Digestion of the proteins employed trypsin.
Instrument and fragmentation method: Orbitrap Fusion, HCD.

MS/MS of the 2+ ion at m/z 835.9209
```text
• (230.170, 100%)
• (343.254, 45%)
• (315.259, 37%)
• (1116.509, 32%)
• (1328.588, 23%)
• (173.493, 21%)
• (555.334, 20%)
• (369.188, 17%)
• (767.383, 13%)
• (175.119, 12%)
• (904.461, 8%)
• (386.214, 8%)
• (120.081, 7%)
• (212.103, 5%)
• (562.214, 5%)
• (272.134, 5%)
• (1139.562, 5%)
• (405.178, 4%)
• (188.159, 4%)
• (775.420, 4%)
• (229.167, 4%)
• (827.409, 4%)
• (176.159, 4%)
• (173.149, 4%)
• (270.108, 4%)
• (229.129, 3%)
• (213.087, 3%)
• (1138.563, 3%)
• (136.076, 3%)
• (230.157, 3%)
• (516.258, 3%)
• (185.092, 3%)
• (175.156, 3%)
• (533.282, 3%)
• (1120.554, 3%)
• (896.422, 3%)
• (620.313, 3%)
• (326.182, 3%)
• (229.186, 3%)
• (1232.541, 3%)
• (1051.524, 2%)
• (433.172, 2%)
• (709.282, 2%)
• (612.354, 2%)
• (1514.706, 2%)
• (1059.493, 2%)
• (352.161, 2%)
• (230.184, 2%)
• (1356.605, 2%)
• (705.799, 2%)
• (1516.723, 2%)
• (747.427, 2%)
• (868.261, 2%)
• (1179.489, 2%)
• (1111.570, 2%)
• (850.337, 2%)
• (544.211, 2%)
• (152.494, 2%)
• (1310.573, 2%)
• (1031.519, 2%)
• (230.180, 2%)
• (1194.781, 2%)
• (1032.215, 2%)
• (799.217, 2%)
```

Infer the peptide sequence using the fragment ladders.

In neutral form, the 2+ precursor at m/z 835.9209 has a mass of 1669.827 Da.

y series, C-terminal residue first, counted from water plus a proton (19.018):
y1 175.119: +156.101 = R
y3 386.214: +211.095 = maybe N + P; order not shown
y4 533.282: +147.068 = F
y5 620.313: +87.031 = S
y6 767.383: +147.070 = F
y7 896.422: +129.039 = E
y8 1059.493: +163.071 = Y
y9 1116.509: +57.016 = G
y11 1328.588: +212.079 = maybe D + P; order not shown
What remains between the final y ion and the whole peptide (MH+)? 342.25 = L/I with the terminal +229.16

b fragments, read from the N-terminus, starting with one proton (1.007):
b1 343.254: +342.247 = L/I with the terminal +229.16
b3 555.334: +212.080 = maybe D + P; order not shown
b4 612.354: +57.020 = G
b5 775.420: +163.066 = Y
b6 904.461: +129.041 = E
b7 1051.524: +147.063 = F
b8 1138.563: +87.039 = S

Together the steps give [+229.1629]-L{212.080}GYEFSF{211.095}R, with each open stretch written as its mass. Any L could be I.

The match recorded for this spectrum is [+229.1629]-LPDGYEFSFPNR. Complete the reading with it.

Gap 212.080 -> PD (212.080)
Gap 211.095 -> PN (211.096)
The peptide's calculated mass is 1669.830 Da.

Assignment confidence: high, 99%
Peaks accounted for: imm(F) 120.081 | imm(Y) 136.076 | y1 175.119 | PD-CO internal 185.092 | PN internal 212.103 | PD internal 213.087 | whole tag 230.170 | PDG internal 270.108 | y2-NH3 272.134 | a1 315.259 | b1 343.254 | y3-NH3 369.188 | y3 386.214 | PDGY internal 433.172 | y4-NH3 516.258 | y4 533.282 | b3 555.334 | PDGYE internal 562.214 | b4 612.354 | y5 620.313 | PDGYEF internal 709.282 | a5 747.427 | y6 767.383 | b5 775.420 | precursor-NH3²⁺ 827.409 | y7 896.422 | b6 904.461 | b7 1051.524 | y8 1059.493 | y9 1116.509 | b8-H2O 1120.554 | b8 1138.563 | y11-H2O 1310.573 | y11 1328.588